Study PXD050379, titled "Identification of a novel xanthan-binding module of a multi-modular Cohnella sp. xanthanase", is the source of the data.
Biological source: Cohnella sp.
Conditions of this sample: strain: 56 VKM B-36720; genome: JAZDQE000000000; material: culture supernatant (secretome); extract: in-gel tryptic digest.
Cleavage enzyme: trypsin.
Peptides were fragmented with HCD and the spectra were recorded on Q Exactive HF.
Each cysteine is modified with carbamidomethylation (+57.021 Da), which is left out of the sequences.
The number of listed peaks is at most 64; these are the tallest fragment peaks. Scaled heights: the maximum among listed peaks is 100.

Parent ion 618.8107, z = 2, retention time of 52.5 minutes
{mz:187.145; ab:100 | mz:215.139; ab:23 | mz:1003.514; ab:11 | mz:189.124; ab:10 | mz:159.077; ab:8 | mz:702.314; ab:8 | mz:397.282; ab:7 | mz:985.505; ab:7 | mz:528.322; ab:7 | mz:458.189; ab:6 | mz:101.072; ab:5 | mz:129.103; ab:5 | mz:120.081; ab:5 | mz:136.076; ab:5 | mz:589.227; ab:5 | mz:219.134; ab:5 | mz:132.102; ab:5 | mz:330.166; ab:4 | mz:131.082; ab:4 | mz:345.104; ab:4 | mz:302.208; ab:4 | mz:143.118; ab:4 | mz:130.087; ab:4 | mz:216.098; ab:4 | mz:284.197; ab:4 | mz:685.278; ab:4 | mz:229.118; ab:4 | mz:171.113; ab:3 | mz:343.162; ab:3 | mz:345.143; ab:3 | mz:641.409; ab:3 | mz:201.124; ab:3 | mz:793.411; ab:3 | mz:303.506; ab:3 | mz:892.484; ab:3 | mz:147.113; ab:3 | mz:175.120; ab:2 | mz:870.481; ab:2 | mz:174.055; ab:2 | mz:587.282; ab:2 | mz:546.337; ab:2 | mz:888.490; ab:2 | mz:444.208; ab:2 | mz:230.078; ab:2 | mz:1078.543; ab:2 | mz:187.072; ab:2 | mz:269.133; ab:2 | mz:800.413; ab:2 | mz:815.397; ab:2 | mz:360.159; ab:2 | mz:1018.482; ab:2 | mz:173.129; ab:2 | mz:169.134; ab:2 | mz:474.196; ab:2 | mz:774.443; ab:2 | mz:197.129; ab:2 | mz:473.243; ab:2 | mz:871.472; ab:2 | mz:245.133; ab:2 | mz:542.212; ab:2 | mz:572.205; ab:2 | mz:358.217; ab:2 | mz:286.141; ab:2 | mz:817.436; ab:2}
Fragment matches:
m/z 132.102: y1 +L
m/z 219.134: y2 +S
m/z 793.411: y6
m/z 892.484: y7 +V
m/z 1078.543: y9 +GE
m/z 159.077: b2 +TG
m/z 216.098: b3 +G
m/z 345.143: b4 +E
m/z 444.208: b5 +V
m/z 800.413: b8 +KLD
m/z 1018.482: b9 +W(+31.99)
m/z 201.124: y2-H2O
m/z 1003.514: y8-H2O
m/z 131.082: a2
Peptide: TGGEVKLDW(+31.99)SL
Posterior probability: 90%
Chemical formula: C54H85N13O20
Monoisotopic mass: 1235.6034 Da
Error: +2.8 ppm
Matched intensity: 16%
Cleavages seen: 7 of 10
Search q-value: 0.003
Measured neutral mass: 1235.607 Da